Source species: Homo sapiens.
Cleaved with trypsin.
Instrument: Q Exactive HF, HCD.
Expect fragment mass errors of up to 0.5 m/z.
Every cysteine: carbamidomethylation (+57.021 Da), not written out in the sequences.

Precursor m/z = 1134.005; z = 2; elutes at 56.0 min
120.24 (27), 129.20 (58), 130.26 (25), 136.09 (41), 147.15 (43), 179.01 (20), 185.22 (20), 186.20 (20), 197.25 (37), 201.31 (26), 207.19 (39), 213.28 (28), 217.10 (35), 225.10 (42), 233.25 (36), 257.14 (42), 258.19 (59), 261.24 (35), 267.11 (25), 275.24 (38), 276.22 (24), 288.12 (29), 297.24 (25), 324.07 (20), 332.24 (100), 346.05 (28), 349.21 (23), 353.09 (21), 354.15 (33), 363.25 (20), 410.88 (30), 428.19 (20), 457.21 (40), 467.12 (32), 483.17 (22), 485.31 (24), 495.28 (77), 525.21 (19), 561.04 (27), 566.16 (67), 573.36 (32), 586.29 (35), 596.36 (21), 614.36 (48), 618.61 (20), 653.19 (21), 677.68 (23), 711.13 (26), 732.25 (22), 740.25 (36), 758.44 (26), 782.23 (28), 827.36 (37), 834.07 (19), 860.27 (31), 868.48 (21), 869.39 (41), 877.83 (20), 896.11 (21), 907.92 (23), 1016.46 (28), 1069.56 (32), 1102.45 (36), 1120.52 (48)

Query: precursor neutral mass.
The expression (m/z − 1.00728) × 2 evaluates to 2265.995 Da.

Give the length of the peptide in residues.
It has 20 residues.

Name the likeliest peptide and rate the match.
LFSHEGSSFQMFSSEAYGQK
Match confidence: firm

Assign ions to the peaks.
immonium F = 120.24, immonium Y = 136.09, y1 = 147.15, a2 = 233.25, y2-18 = 257.14, b2 = 261.24, y2 = 275.24, y3 = 332.24, b4 = 485.31, y4 = 495.28, a5 = 586.29, b5-18 = 596.36, b5 = 614.36, b7 = 758.44, b8-18 or y15^2+ = 827.36, y8 = 869.39, y9 = 1016.46, b10 = 1120.52

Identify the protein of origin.
Melanotransferrin (MELTF, P08582), residues 302 to 321.

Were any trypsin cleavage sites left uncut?
Zero missed sites.

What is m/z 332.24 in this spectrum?
What appears at m/z 332.24 is y3, namely the last 3 residues (GQK), charge 1+.

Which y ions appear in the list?
y1, y2, y3, y4, y8 and y9.